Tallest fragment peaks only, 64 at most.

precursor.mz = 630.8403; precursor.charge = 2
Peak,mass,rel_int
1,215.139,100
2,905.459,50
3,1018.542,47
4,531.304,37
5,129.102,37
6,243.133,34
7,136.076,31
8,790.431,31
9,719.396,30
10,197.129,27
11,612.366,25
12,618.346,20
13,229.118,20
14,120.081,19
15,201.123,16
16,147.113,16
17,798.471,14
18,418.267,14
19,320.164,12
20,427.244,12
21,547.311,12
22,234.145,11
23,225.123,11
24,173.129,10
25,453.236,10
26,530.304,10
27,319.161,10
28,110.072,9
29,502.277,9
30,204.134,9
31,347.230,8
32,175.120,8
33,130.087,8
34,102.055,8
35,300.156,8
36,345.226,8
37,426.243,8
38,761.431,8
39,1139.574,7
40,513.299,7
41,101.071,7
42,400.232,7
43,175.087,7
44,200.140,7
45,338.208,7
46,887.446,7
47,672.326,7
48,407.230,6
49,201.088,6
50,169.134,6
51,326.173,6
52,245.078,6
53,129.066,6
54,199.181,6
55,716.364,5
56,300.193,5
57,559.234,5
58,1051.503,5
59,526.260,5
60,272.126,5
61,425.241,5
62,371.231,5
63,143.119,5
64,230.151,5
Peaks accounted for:
147.113	y1
234.145	y2
347.230	y3
418.267	y4
547.311	y5
618.346	y6
719.396	y7
790.431	y8
905.459	y9
453.236	y9++
1018.542	y10
243.133	b2
129.102	y1-H2O
130.087	y1-NH3
887.446	y9-H2O
225.123	b2-H2O
338.208	b3-H2O
102.055	a1
215.139	a2
173.129	int(LS-CO)
201.088	int(AE)
201.123	int(LS)
229.118	int(LD)
272.126	int(AEA)
300.156	int(LDA)
Match: EILDATAEALSK - confident
Modifications: none
Mass error: +4.1 ppm
Matched intensity: 58%
Bonds covered: 10 of 11
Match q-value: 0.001
Measured neutral mass: 1259.666 Da
Residues the ladder does not order: E1-I2

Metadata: Proteins were proteolysed with trypsin. Fragmentation type: HCD.